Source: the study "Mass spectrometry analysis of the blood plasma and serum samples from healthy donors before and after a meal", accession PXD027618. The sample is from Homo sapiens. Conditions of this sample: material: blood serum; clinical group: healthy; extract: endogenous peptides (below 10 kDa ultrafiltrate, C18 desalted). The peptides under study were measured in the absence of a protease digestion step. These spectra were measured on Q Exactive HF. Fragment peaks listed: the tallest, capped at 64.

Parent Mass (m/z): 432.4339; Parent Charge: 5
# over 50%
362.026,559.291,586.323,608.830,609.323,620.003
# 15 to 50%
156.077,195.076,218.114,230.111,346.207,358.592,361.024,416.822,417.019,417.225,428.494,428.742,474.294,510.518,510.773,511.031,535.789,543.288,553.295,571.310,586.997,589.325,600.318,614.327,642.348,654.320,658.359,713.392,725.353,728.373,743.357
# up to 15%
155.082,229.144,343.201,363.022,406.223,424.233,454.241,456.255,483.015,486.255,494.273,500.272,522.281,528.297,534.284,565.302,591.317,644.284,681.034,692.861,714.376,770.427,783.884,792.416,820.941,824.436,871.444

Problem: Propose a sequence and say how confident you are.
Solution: TQATVRDAVVGRPSMDKKAQ
How sure: firm, 99%

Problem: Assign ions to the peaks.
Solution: 218.114 is y2, 346.207 is y3, 474.294 is y4, 589.325 is y5, 559.291 is y10^2, 608.830 is y11^2, 406.223 is y11^3, 658.359 is y12^2, 553.295 is y15^3, 586.323 is y16^3, 620.003 is y17^3, 230.111 is b2, 229.144 is y4-NH3^2, 571.310 is y5-H2O, 600.318 is y11-NH3^2, 820.941 is y15-NH3^2

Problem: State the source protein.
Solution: Atlastin-3 (ATL3, Q6DD88), residues 522 to 541.

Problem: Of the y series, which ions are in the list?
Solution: y2, y3, y4, y5, y10, y11, y12, y15, y16 and y17.